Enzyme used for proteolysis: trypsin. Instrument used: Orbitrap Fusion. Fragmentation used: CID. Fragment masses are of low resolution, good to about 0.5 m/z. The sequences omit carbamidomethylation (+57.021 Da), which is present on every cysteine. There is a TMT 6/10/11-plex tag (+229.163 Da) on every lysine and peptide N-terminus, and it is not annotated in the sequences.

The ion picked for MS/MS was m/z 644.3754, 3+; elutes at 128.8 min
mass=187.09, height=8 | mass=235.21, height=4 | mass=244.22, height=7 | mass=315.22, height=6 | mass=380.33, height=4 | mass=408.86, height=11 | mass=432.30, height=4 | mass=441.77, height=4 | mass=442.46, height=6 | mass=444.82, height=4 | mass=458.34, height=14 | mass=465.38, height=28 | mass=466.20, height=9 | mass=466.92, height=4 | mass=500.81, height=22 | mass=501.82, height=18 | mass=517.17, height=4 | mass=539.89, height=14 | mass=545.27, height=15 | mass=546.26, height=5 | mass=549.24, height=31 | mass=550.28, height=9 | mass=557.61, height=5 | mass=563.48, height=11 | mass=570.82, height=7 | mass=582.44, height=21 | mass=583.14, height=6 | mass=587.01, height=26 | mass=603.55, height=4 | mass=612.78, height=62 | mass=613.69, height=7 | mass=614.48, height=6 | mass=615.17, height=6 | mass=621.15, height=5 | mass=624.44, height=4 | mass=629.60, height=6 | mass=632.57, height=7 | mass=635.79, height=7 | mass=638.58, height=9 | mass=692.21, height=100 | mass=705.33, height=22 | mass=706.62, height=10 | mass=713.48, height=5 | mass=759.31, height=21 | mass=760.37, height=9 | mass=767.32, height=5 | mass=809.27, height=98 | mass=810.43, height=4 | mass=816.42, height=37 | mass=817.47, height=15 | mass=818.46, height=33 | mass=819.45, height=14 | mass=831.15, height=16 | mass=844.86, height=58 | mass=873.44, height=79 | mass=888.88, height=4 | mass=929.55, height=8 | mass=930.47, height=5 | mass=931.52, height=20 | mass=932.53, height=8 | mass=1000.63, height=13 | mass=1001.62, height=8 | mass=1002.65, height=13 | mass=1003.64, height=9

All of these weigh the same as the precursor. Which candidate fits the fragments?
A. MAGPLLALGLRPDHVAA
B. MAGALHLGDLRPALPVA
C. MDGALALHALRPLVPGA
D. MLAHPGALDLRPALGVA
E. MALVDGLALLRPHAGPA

Candidate E. b and y ions that find a matching peak: 1 for A, 4 for B, 2 for C, 2 for D and 21 for E.

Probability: 0.99
Fragment ions:
187.09 y2
244.22 y3
315.22 y4
549.24 y6
705.33 y7
818.46 y8
931.52 y9
1002.65 y10
587.01 y12(2+)
432.30 b2
545.27 b3
759.31 b5
816.42 b6
408.86 b6(2+)
929.55 b7
465.38 b7(2+)
1000.63 b8
692.21 b11(2+)
809.27 b13(2+)
539.89 b13(3+)
844.86 b14(2+)
563.48 b14(3+)
873.44 b15(2+)
582.44 b15(3+)
500.81 b8(2+) or y15(3+)
638.58 precursor-18(3+)
546.26 b3+i
550.28 y6+i
760.37 b5+i
817.47 b6+i
819.45 y8+i
930.47 b7+i
932.53 y9+i
1001.62 b8+i
1003.64 y10+i